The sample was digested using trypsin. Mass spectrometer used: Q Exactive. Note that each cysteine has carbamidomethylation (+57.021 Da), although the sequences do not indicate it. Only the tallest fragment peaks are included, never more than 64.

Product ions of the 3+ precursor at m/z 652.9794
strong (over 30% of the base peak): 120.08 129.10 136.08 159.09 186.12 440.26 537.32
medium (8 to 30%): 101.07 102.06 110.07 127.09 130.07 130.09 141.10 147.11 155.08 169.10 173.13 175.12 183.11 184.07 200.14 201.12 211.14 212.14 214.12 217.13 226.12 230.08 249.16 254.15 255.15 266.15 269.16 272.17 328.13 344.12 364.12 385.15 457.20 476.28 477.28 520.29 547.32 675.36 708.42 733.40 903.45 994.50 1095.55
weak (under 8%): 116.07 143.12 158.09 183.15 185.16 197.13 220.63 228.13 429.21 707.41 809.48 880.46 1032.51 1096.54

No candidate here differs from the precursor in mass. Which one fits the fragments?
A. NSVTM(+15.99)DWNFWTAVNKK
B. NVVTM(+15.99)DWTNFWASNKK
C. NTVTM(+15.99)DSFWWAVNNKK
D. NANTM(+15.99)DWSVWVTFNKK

NVVTM(+15.99)DWTNFWASNKK, option B.

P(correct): 99%
Annotated peaks: 120.08 -> imm(F), 129.10 -> y1-H2O, 130.09 -> y1-NH3, 147.11 -> y1, 159.09 -> imm(W), 186.12 -> a2, 214.12 -> b2, 364.12 -> internal-TM(+15.99)D, 476.28 -> y4, 547.32 -> y5, 733.40 -> y6, 880.46 -> y7, 994.50 -> y8, 1095.55 -> y9